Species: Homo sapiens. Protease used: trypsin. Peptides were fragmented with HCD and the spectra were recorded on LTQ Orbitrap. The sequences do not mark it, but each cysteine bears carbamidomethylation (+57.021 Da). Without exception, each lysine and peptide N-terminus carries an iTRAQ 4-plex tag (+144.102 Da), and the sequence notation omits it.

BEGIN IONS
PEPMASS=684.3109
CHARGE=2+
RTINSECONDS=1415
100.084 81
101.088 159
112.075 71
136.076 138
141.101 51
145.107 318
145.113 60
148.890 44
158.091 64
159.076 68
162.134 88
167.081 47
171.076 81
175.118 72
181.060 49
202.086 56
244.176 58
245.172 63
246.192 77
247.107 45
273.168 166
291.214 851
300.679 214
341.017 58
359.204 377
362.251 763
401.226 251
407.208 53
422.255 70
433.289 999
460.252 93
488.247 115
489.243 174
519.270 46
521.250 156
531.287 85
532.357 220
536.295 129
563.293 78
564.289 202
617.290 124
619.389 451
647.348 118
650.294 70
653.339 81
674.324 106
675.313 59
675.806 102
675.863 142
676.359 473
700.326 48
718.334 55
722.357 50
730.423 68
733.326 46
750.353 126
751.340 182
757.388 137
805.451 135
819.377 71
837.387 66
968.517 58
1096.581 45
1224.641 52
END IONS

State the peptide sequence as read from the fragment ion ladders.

Precursor at m/z 684.3109 and 2+, hence neutral mass 1366.607 Da.

y ladder from the C-terminus, baseline water + proton = 19.018:
y1 175.118: +156.100 = R
y3 407.208: +232.090 = possibly M + T
y4 521.250: +114.042 = N
y5 650.294: +129.044 = E
y6 751.340: +101.046 = T
Last y ion to whole peptide (MH+): 616.27 = residues not identified by this step

b fragments, read from the N-terminus, starting with one proton (1.007):
b1 244.176: +243.169 = V with the terminal +144.10
b2 359.204: +115.028 = D
b3 488.247: +129.043 = E
b4 617.290: +129.043 = E
b5 718.334: +101.044 = T

So far the sequence reads VDEETEN[232.090 Da]R, with masses in place of the unread parts.

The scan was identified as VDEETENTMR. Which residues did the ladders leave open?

The gap of 232.090 is TM, calculated 232.088.
Whole peptide: calculated 1366.616 Da, measured 1366.607.

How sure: 0.99
Matched peaks: 145.107 = tag ion; 158.091 = y1-NH3; 175.118 = y1; 244.176 = b1; 359.204 = b2; 407.208 = y3; 460.252 = a3; 488.247 = b3; 521.250 = y4; 617.290 = b4; 650.294 = y5; 675.313 = precursor-H2O^2; 675.806 = precursor-NH3^2; 700.326 = b5-H2O; 718.334 = b5; 733.326 = y6-H2O; 751.340 = y6